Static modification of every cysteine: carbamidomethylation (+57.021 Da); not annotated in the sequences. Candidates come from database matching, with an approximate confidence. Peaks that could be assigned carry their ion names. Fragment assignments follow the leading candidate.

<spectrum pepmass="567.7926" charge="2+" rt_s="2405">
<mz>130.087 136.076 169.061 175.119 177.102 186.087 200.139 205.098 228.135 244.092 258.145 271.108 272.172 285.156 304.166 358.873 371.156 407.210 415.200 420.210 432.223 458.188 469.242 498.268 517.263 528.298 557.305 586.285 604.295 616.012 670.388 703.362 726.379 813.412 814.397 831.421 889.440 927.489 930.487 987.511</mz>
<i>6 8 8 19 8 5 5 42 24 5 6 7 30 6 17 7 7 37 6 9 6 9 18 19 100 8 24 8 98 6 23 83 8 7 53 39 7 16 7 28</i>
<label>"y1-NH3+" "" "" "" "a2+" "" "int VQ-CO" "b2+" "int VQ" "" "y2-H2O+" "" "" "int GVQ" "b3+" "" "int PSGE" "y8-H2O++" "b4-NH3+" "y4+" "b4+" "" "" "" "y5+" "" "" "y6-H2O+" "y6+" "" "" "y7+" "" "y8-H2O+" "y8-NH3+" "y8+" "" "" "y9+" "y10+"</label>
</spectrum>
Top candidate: FGVQVSPSGEK
Assignment confidence: 99%
Runners-up: none
Modifications: none | Mass error: -0.9 ppm | Intensity explained: 72% | Backbone bonds with an ion: 7 of 10 | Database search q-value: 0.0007 | Taxon: Mus musculus | Peptide ends: one end was not made by the enzyme | Residues the ladder does not order: S8-K11

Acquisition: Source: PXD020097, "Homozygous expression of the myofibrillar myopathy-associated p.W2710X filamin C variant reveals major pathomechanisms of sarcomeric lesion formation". In terms of species, the sample is from Mus musculus. The study examines homozygous knock-in mice carrying the myofibrillar myopathy-associated filamin C p.W2711X truncation to uncover mechanisms of sarcomeric lesion formation. Type I and type II fibers were laser-microdissected from soleus muscle of homozygous and wild-type mice and compared by label-free spectral-counting proteomics. Experimental condition: material: soleus muscle fiber sarcoplasm, laser-microdissected; extract: tryptic digest. Digestion enzyme: trypsin. MS/MS acquired on Q Exactive.